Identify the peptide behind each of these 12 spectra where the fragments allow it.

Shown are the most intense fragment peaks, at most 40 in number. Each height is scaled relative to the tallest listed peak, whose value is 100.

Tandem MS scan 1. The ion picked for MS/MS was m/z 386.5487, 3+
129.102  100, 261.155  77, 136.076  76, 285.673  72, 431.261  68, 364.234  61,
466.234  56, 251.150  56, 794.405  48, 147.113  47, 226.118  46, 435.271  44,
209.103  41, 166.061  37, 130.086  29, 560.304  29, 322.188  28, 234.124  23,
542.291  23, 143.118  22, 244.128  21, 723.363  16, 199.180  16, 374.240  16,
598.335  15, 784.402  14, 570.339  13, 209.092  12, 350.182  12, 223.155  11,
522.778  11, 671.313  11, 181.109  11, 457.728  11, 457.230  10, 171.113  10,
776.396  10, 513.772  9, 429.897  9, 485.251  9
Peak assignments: 147.113 y1+ +K, 261.155 y2+ +N, 374.240 y3+ +L, 431.261 y4+ +G, 560.304 y5+ +E, 723.363 y6+ +Y, 794.405 y7+ +A, 466.234 y8++ +H, 522.778 y9++ +I, 364.234 b3+ +LIH, 435.271 b4+ +A, 598.335 b5+ +Y, 784.402 b7+ +EG, 129.102 y1-H2O+, 130.086 y1-NH3+, 244.128 y2-NH3+, 542.291 y5-H2O+, 776.396 y7-H2O+, 457.230 y8-H2O++, 513.772 y9-H2O++, 199.180 a2+, 570.339 a5+, 143.118 int GL-CO, 171.113 int GL, 181.109 int HA-CO, 209.103 int HA, 223.155 int IH-CO, 251.150 int IH, 322.188 int IHA, 485.251 int IHAY, 136.076 imm Y, 457.728 y8-H2O++ isotope
First choice: LIHAYEGLNK (0.99)
Error: +0.2 ppm | Cleavages seen: 9 of 9 | From protein: CLIP-associating protein isoform X1 (LOC113500354, A0A7E5W8E6) | Location: 1316-1325 | Organism: Trichoplusia ni | Precursor neutral mass: 1156.624 Da

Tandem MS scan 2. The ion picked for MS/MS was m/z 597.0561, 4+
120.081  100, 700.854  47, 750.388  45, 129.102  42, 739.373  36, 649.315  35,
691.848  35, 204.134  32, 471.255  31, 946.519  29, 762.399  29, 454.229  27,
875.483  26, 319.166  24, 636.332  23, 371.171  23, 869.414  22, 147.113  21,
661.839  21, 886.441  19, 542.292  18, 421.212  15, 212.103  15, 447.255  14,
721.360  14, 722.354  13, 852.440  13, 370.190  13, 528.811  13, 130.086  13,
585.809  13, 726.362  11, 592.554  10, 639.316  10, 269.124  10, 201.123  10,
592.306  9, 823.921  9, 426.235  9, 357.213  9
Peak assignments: 147.113 y1+ +K, 204.134 y2+ +G, 447.255 y4+ +KD, 649.315 y6+ +SD, 762.399 y7+ +I, 875.483 y8+ +I, 946.519 y9+ +A, 542.292 y10++ +H, 585.809 y11++ +S, 636.332 y12++ +T, 700.854 y13++ +E, 750.388 y14++ +V, 823.921 y15++ +F, 852.440 y16++ +G, 357.213 b3+ +KLD, 471.255 b4+ +N, 739.373 b7+ +PNG, 370.190 b7++, 886.441 b8+ +F, 129.102 y1-H2O+, 130.086 y1-NH3+, 691.848 y13-H2O++, 454.229 b4-NH3+, 721.360 b7-H2O+, 869.414 b8-NH3+, 592.554 prec-H2O++++, 201.123 int IS, 212.103 int NP, 269.124 int PNG, 120.081 imm F
First choice: KLDNPNGFVETSHAIISDKDGK (0.99)
Error: -0.8 ppm | Cleavages seen: 16 of 21 | From protein: Protein 4.1 homolog isoform X1 (LOC113494423, A0A7E5VJS5) | Location: 1011-1032 | Organism: Trichoplusia ni | Precursor neutral mass: 2384.195 Da

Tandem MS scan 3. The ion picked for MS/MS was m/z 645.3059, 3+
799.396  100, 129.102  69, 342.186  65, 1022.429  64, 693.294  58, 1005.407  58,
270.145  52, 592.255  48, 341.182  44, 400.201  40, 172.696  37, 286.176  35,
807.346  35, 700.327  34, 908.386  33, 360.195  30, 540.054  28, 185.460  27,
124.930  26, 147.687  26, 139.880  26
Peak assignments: 592.255 y5+, 693.294 y6+ +T, 807.346 y7+ +N, 908.386 y8+ +T, 1022.429 y9+ +N, 799.396 b8+, 400.201 b8++, 1005.407 y9-NH3+, 129.102 a2+
First choice: VGKGDINDLNTNTC[+57.0215]NGNK (0.90)
Error: -0.0 ppm | Cleavages seen: 6 of 17 | From protein: Activating transcription factor 7-interacting protein 1 (LOC113498087, A0A7E5VZQ0) | Location: 28-45 | Organism: Trichoplusia ni | Precursor neutral mass: 1932.896 Da

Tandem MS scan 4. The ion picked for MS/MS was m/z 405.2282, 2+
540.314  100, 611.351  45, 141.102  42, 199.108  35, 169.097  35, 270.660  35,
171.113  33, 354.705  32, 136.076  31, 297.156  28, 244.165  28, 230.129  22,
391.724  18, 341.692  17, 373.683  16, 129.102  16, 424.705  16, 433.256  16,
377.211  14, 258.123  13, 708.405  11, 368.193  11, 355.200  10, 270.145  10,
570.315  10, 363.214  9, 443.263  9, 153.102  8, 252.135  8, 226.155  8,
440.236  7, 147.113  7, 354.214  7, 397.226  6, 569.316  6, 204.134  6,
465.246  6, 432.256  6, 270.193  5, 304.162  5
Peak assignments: 147.113 y1+ +K, 244.165 y2+ +P, 443.263 y4+ +AQ, 540.314 y5+ +P, 270.660 y5++, 611.351 y6+ +A, 708.405 y7+ +P, 354.705 y7++, 199.108 b2+ +TP, 270.145 b3+ +A, 129.102 y1-H2O+, 226.155 y2-H2O+, 354.214 y3-H2O+, 355.200 y3-NH3+, 252.135 b3-H2O+, 171.113 a2+, 141.102 int PA-CO, 169.097 int PA, 297.156 int PAQ, 368.193 int APAQ, 465.246 int PAPAQ
First choice: TPAPAQPK (0.99)
Error: -3.0 ppm | Cleavages seen: 6 of 7 | From protein: GATA zinc finger domain-containing protein 1 (LOC113506521, A0A7E5WXC1) | Location: 93-100 | Organism: Trichoplusia ni | Precursor neutral mass: 808.442 Da

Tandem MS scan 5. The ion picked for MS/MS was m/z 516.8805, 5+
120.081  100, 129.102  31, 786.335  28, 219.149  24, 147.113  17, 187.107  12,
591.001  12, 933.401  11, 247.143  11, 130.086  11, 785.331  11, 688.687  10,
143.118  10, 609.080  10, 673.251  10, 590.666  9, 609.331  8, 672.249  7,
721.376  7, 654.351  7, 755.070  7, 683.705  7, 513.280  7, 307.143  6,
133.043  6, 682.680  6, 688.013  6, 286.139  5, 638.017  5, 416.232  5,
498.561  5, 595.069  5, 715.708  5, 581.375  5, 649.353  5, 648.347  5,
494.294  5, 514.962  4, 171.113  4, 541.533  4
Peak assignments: 147.113 y1+ +K, 581.375 y5+, 638.017 y17+++, 683.705 y18+++ +H, 755.070 y20+++ +DV, 129.102 y1-H2O+, 130.086 y1-NH3+, 513.280 prec-H2O^5, 286.139 int GLD, 120.081 imm F
First choice: FGLDVHGQRAPAELEELHAHLLK (0.60); or another sequence or form (0.40)
Precursor neutral mass: 2579.366 Da

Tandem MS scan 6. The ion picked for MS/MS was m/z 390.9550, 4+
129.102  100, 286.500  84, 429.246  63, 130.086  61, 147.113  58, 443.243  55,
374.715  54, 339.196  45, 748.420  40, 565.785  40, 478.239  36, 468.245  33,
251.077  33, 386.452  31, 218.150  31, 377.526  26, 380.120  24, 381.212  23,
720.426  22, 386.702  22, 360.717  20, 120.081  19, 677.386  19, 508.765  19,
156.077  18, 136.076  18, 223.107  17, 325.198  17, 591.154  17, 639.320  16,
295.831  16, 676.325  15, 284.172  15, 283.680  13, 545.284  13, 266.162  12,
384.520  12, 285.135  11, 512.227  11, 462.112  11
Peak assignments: 147.113 y1+ +K, 284.172 y2+ +H, 545.284 y4+ +NF, 676.325 y5+ +M, 677.386 b6+, 339.196 b6++, 748.420 b7+ +A, 374.715 b7++, 443.243 b8++ +H, 295.831 b8+++, 508.765 b9++ +M, 565.785 b10++ +N, 377.526 b10+++, 639.320 b11++ +F, 129.102 y1-H2O+, 130.086 y1-NH3+, 266.162 b5-H2O++, 720.426 a7+, 386.452 prec-H2O++++, 386.702 prec-NH3++++, 285.135 int FH, 120.081 imm F
First choice: HLRAAQAHMNFHK (0.99)
Error: +1.1 ppm | Cleavages seen: 7 of 12 | From protein: Zinc finger protein Xfin-like (LOC113492953, A0A7E5VE32) | Location: 760-772 | Organism: Trichoplusia ni | Precursor neutral mass: 1559.791 Da

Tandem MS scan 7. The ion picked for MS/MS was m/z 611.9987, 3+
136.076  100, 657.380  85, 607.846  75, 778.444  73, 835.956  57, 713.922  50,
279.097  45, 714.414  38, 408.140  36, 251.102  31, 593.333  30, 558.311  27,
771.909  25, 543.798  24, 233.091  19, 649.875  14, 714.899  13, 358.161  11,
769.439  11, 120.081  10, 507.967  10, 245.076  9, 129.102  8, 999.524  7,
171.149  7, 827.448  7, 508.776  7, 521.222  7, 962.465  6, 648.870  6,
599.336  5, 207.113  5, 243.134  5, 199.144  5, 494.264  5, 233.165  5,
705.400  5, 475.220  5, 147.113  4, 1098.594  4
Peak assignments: 147.113 y1+ +K, 508.776 y8++, 558.311 y9++ +V, 607.846 y10++ +V, 657.380 y11++ +V, 713.922 y12++ +L, 778.444 y13++ +E, 835.956 y14++ +D, 279.097 b2+ +YD, 408.140 b3+ +E, 521.222 b4+ +L, 129.102 y1-H2O+, 999.524 y8-NH3+, 1098.594 y9-NH3+, 599.336 y10-NH3++, 648.870 y11-NH3++, 769.439 y13-H2O++, 827.448 y14-NH3++, 251.102 a2+, 171.149 int VV-CO, 199.144 int VV, 243.134 int EL, 245.076 int DE, 358.161 int DEL, 136.076 imm Y
First choice: YDELVVVVEAERERK (0.90)
Error: +6.0 ppm | Cleavages seen: 8 of 14 | From protein: Remodeling and spacing factor 1-like (LOC113497447, A0A7E5VXF6) | Location: 1043-1057 | Organism: Trichoplusia ni | Precursor neutral mass: 1832.974 Da

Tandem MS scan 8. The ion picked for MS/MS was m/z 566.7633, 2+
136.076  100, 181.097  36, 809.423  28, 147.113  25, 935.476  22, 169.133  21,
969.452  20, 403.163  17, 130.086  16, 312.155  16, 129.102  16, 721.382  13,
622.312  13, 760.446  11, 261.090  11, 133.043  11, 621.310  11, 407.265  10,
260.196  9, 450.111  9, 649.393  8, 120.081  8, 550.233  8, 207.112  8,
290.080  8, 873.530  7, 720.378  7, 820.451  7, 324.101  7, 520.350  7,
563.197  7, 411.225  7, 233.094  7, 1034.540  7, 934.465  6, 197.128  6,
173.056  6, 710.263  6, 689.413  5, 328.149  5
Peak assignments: 147.113 y1+ +K, 260.196 y2+ +I, 407.265 y3+ +F, 520.350 y4+ +L, 649.393 y5+ +E, 809.423 y6+ +C[+57.0215], 969.452 y7+ +C[+57.0215], 324.101 b2+ +YC[+57.0215], 129.102 y1-H2O+, 130.086 y1-NH3+, 290.080 int C[+57.0215]E, 403.163 int C[+57.0215]EL, 450.111 int C[+57.0215]C[+57.0215]E, 550.233 int C[+57.0215]ELF, 563.197 int C[+57.0215]C[+57.0215]EL, 120.081 imm F, 133.043 imm C(cam), 136.076 imm Y
First choice: YC[+57.0215]C[+57.0215]ELFIK (0.99)
Error: +2.4 ppm | Cleavages seen: 7 of 7 | From protein: Conserved oligomeric Golgi complex subunit 3 (LOC113496363, A0A7E5VSN1) | Location: 657-664 | Organism: Trichoplusia ni | Precursor neutral mass: 1131.512 Da

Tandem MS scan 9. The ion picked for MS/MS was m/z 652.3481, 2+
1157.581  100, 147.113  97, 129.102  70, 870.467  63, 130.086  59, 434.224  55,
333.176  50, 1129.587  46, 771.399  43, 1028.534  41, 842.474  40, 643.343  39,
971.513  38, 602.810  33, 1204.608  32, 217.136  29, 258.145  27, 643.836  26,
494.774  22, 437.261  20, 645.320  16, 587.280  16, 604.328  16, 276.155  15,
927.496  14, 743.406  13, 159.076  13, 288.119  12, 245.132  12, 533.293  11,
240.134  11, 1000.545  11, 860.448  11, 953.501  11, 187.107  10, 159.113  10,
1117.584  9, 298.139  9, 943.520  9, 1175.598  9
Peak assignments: 147.113 y1+ +K, 276.155 y2+ +E, 333.176 y3+ +G, 434.224 y4+ +T, 533.293 y5+ +V, 604.328 y6+ +A, 437.261 y8++ +RL, 494.774 y9++ +D, 1117.584 y10+ +E, 1204.608 y11+ +S, 602.810 y11++, 187.107 b2+ +VS, 587.280 b5+ +EDR, 771.399 b7+ +LA, 870.467 b8+ +V, 971.513 b9+ +T, 1028.534 b10+ +G, 1157.581 b11+ +E, 129.102 y1-H2O+, 130.086 y1-NH3+, 258.145 y2-H2O+, 298.139 b3-H2O+, 953.501 b9-H2O+, 159.113 a2+, 743.406 a7+, 842.474 a8+, 943.520 a9+, 1000.545 a10+, 1129.587 a11+, 643.343 prec-H2O++, 643.836 prec-NH3++, 159.076 int TG, 288.119 int TGE
First choice: VSEDRLAVTGEK (0.99)
Error: +2.8 ppm | Cleavages seen: 11 of 11 | From protein: Set1/Ash2 histone methyltransferase complex subunit ASH2 isoform X1 (LOC113500636, A0A7E5W9X6) | Location: 340-351 | Organism: Trichoplusia ni | Precursor neutral mass: 1302.682 Da

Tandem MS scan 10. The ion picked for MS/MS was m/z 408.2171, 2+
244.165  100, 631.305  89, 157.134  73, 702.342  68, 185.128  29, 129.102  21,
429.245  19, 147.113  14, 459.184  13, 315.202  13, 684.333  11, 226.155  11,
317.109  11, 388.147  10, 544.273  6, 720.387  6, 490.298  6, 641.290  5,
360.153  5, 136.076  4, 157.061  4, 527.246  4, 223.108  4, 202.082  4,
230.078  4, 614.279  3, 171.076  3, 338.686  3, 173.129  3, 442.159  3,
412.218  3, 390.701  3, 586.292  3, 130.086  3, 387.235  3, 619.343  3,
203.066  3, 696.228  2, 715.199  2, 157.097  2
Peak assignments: 147.113 y1+ +K, 244.165 y2+ +P, 315.202 y3+ +A, 429.245 y4+ +N, 544.273 y5+ +D, 631.305 y6+ +S, 702.342 y7+ +A, 185.128 b2+ +LA, 129.102 y1-H2O+, 130.086 y1-NH3+, 226.155 y2-H2O+, 412.218 y4-NH3+, 527.246 y5-NH3+, 614.279 y6-NH3+, 684.333 y7-H2O+, 157.134 a2+, 202.082 int DN-CO, 203.066 int SD, 230.078 int DN, 317.109 int SDN, 388.147 int ASDN
First choice: LASDNAPK (0.99)
Error: +1.4 ppm | Cleavages seen: 7 of 7 | From protein: E3 SUMO-protein ligase RanBP2-like (LOC113492734, A0A7E5VD10) | Location: 1808-1815 | Organism: Trichoplusia ni | Precursor neutral mass: 814.420 Da

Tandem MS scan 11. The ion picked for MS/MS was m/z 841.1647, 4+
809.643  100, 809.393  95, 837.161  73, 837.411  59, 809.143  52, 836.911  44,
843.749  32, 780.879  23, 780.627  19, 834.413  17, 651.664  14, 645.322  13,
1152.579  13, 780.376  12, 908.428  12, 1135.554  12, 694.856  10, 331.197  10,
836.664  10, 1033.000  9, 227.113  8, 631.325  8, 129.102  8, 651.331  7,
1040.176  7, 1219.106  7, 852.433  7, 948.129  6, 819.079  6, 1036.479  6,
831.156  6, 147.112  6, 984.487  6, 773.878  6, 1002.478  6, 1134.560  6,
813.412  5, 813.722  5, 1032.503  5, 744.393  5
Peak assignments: 147.112 y1+ +K, 834.413 y7+, 651.331 y16+++, 948.129 y23+++, 1002.478 y24+++ +Y, 908.428 b7+, 1040.176 b25+++, 129.102 y1-H2O+, 1032.503 y17-NH3++, 1219.106 y20-NH3++, 227.113 b2-NH3+, 1134.560 b18-NH3++, 836.664 prec-H2O++++, 836.911 prec-NH3++++, 651.664 y16+++ isotope, 837.161 prec-NH3++++ isotope, 837.411 prec-NH3++++ 2nd isotope, 1033.000 y17-NH3++ isotope
First choice: SRIYC[+57.0215]EVPYIEQAYRRLSQDESSMRPK (0.90)
Error: -1.4 ppm | Cleavages seen: 7 of 26 | From protein: Protein purity of essence (LOC113494523, A0A7E5VK81) | Location: 900-926 | Organism: Trichoplusia ni | Precursor neutral mass: 3360.630 Da

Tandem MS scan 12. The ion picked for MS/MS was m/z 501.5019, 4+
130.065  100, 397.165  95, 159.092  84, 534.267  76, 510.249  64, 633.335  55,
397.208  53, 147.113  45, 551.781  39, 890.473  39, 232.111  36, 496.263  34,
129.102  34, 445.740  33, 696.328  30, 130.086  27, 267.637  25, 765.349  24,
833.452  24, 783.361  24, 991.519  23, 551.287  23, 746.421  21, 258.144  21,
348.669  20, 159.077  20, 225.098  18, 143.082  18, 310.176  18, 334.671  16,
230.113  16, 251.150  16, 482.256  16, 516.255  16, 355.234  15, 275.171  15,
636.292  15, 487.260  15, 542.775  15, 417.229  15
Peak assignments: 147.113 y1+ +K, 310.176 y2+ +Y, 397.208 y3+ +S, 534.267 y4+ +H, 267.637 y4++, 633.335 y5+ +V, 746.421 y6+ +L, 833.452 y7+ +S, 417.229 y7++, 890.473 y8+ +G, 445.740 y8++, 991.519 y9+ +T, 496.263 y9++, 397.165 b3+ +C[+57.0215]VH, 510.249 b4+ +I, 696.328 b5+ +W, 348.669 b5++, 783.361 b6+ +S, 129.102 y1-H2O+, 130.086 y1-NH3+, 516.255 y4-H2O+, 487.260 y9-H2O++, 551.287 y10-H2O++, 551.781 y10-NH3++, 765.349 b6-H2O+, 232.111 a2+, 482.256 a4+, 159.077 int TG, 225.098 int HS, 230.113 int TQ, 251.150 int HI, 258.144 int GSL, 159.092 imm W
First choice: C[+57.0215]VHIWSTQTGSLVHSYK (0.99)
Error: +2.7 ppm | Cleavages seen: 13 of 16 | From protein: F-box-like/WD repeat-containing protein TBL1XR1 (LOC113492719, A0A7E5VCX7) | Location: 456-472 | Organism: Trichoplusia ni | Precursor neutral mass: 2001.978 Da

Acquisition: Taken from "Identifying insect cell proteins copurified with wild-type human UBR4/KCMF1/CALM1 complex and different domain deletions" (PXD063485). The sample was taken from Trichoplusia ni. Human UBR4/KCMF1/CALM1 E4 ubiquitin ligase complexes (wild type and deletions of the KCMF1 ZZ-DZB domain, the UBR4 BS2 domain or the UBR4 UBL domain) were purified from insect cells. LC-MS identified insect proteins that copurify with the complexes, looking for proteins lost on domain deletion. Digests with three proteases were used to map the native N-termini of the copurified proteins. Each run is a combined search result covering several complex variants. Conditions of this sample: strain: High Five cells; material: purified recombinant human UBR4/KCMF1/CALM1 complex with copurified insect proteins; extract: HisTrap affinity and size-exclusion purification. Proteolytic enzyme: trypsin. Acquisition: HCD on Orbitrap Exploris 480.